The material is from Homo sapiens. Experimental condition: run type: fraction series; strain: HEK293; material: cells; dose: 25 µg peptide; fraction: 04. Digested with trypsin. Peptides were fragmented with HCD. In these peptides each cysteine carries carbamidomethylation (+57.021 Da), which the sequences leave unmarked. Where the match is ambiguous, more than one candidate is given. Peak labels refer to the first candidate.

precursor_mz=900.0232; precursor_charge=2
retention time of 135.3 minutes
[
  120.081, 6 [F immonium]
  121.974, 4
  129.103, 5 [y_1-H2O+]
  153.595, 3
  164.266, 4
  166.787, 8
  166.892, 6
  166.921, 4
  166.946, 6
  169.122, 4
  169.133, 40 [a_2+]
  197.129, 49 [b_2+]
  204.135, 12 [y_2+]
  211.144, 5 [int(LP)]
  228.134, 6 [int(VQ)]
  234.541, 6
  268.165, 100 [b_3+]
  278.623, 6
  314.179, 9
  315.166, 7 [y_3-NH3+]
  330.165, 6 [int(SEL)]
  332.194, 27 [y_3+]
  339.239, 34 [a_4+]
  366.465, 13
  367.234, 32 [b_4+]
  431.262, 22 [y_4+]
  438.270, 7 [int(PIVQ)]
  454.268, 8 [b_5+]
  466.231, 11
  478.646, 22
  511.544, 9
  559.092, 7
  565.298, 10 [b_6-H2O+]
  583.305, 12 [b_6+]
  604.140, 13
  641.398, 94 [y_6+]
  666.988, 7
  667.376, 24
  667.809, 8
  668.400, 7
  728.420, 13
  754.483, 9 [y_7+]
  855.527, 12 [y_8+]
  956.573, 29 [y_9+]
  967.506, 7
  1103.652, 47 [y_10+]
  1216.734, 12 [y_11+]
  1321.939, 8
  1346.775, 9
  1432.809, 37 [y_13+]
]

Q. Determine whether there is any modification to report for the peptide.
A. No, none to report.

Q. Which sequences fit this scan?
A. PVAVSELFTTLPIVQGK
Certainty: 0.99

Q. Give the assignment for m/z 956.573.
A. m/z 956.573 represents y_9+, namely the last 9 residues (TTLPIVQGK), charge 1+.